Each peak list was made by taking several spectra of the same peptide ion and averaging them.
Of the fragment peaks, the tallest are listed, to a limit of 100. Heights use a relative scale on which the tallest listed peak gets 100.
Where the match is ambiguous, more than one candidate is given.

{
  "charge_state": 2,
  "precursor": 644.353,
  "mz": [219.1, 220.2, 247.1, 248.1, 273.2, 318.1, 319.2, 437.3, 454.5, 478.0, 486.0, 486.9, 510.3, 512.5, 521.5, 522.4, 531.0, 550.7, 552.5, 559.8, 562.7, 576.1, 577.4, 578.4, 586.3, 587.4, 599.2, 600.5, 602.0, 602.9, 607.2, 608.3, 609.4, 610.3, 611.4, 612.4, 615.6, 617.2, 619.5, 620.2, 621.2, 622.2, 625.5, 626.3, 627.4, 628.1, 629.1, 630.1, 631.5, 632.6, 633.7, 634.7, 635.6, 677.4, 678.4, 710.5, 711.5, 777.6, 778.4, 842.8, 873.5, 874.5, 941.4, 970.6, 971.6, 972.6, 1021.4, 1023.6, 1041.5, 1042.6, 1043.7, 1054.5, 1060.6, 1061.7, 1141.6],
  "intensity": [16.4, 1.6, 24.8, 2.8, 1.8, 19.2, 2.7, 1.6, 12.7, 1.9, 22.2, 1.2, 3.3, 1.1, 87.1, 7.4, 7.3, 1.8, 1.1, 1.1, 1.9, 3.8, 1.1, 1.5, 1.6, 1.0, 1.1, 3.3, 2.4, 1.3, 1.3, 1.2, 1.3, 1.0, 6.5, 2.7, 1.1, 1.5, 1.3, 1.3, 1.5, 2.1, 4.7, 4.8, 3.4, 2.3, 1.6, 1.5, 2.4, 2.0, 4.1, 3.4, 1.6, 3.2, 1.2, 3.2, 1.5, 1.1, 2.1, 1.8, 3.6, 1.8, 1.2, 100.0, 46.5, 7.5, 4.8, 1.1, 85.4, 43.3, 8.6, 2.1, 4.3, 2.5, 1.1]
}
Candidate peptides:
1) FVAPYVTYLSK | 99%
Mods: none
Molecular formula: C64H94N12O16
Monoisotopic mass: 1286.6911 Da
Intensity explained: 77%
Bond coverage: 7 of 10
Order not fixed by the main ion series: F1-V2, Y8-L9, S10-K11
Ion assignments:
219.1 a2
247.1 b2
318.1 b3
486.0 y8(2+)
510.3 y4
521.5 y9(2+)
611.4 y5
612.4 y5+i
677.4 b6
678.4 b6+i
710.5 y6
711.5 y6+i
778.4 b7
873.5 y7
874.5 y7+i
970.6 y8
971.6 y8+i
1041.5 y9
1042.6 y9+i
1054.5 b9

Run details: The sample material stems from Rattus norvegicus. Fragmented using CID. The fragment scans are low resolution (about ±0.5 m/z).